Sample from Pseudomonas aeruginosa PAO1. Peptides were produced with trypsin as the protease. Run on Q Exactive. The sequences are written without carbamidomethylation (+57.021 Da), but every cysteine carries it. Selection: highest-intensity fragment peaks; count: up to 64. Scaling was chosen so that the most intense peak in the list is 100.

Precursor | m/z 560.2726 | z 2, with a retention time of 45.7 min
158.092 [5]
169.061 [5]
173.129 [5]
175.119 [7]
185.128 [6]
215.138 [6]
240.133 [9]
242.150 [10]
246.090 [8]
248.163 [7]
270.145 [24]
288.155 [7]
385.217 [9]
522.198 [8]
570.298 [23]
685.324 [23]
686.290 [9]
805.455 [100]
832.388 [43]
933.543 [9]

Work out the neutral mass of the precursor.
1118.531 Da [(m/z − 1.00728) × 2].

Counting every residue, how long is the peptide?
It has 10 residues.

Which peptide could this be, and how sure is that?
1) SSIFDANHTK [almost certain]

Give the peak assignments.
* 248.163 = y2 +TK
* 385.217 = y3 +H
* 570.298 = y5 +AN
* 685.324 = y6 +D
* 832.388 = y7 +F
* 288.155 = b3 +SSI
* 270.145 = b3-H2O

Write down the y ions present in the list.
y2, y3, y5, y6 and y7.